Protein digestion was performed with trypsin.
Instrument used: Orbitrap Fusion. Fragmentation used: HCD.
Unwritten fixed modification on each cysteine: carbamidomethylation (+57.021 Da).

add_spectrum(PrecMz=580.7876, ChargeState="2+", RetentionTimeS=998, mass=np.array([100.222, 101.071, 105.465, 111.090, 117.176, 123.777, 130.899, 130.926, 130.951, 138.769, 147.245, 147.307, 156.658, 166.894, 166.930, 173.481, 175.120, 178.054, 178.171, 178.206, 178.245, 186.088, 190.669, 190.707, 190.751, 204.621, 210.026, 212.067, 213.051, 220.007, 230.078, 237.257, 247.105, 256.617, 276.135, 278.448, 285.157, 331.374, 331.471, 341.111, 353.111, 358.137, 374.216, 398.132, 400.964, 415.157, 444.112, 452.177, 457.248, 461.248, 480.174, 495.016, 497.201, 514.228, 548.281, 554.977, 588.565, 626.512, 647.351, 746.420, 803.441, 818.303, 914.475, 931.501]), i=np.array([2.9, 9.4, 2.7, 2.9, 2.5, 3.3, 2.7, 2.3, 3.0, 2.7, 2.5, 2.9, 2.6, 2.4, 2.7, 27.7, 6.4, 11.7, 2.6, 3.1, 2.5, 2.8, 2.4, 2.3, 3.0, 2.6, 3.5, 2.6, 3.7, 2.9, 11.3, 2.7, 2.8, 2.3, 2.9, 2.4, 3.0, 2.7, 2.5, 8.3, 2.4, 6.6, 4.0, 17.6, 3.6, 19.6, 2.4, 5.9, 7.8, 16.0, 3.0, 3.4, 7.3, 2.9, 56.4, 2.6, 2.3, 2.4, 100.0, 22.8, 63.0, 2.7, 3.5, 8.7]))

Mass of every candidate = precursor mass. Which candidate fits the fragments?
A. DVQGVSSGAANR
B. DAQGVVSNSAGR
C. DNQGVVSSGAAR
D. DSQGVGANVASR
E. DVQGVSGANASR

It is C, DNQGVVSSGAAR.

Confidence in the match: secure
Marked peaks: 175.12 (y(1)); 374.22 (y(4)); 461.25 (y(5)); 548.28 (y(6)); 647.35 (y(7)); 746.42 (y(8)); 803.44 (y(9)); 931.50 (y(10)); 230.08 (b(2)); 358.14 (b(3)); 415.16 (b(4)); 514.23 (b(5)); 914.48 (y(10)-NH3); 457.25 (y(10)-H2O++); 212.07 (b(2)-H2O); 213.05 (b(2)-NH3); 341.11 (b(3)-NH3); 398.13 (b(4)-NH3); 497.20 (b(5)-NH3); 186.09 (QG internal); 285.16 (QGV internal); 101.07 (Imm-Q)